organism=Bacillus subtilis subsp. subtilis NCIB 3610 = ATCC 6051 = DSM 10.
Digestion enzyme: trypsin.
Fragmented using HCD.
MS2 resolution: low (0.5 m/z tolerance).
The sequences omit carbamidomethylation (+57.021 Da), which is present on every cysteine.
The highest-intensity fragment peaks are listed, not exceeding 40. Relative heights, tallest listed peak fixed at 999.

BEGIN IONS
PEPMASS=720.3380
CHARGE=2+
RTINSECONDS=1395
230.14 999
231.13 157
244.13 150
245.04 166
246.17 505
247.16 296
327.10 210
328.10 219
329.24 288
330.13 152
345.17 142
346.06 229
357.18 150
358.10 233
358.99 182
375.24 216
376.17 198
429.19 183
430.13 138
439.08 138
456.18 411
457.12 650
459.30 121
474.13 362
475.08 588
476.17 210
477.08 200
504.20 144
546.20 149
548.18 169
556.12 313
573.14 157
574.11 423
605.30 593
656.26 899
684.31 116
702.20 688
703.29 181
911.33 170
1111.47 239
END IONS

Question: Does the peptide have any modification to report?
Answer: No modification to report.

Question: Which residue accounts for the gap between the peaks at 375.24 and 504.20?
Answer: Between the peaks lies a gap of 128.96, matching glutamate (E), for which the residue mass is 129.04.

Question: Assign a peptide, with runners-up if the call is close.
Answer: TQVTVEYDENNK
Confidence: 98%

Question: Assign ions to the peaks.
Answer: y3 = 375.24, y4 = 504.20, y7 = 911.33, y7++ = 456.18, y9 = 1111.47, y9++ = 556.12, b2 = 230.14, b3 = 329.24, y2-NH3 = 244.13, y3-H2O = 357.18

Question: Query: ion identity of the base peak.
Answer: For m/z 230.14, the assignment is b2: the first 2 residues (TQ), charge 1+.